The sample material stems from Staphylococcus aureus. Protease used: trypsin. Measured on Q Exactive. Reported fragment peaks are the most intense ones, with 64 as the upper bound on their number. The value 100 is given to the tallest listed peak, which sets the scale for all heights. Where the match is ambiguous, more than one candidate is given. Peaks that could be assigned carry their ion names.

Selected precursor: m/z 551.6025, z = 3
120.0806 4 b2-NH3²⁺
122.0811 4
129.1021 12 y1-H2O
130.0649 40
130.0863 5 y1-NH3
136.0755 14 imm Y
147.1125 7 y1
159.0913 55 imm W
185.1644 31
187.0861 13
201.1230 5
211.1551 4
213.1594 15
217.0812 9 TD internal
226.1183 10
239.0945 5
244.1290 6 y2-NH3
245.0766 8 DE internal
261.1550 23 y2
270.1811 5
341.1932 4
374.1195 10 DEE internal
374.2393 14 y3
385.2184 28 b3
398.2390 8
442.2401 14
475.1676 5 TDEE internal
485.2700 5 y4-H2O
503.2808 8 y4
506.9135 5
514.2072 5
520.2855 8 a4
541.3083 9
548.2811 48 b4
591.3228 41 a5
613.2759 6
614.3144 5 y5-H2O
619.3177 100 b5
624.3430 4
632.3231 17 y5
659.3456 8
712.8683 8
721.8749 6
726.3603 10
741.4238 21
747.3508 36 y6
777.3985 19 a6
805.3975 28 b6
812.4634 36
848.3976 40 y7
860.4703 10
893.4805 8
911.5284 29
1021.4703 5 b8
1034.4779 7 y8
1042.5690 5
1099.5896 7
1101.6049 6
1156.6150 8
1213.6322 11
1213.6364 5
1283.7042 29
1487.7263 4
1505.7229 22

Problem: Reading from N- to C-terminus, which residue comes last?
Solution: K = lysine.

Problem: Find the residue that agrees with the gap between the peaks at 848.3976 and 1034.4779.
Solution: A difference of 186.0803 is observed; it matches tryptophan (W), residue mass 186.0793.

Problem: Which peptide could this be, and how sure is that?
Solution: RVEYAWTDEELNK
Estimated confidence: 0.99
Other possibilities: n/a
Probable second peptide in the scan: IVGTAGGGMVAVTVTGHK (3+, m/z 552.30): 213.1594 is b2, 270.1811 is b3, 341.1932 is y3, 442.2401 is y4, 541.3083 is y5, 741.4238 is y7, 812.4634 is y8, 911.5284 is y9, 1042.5690 is y10, 1099.5896 is y11, 1156.6150 is y12, 1213.6322 is y13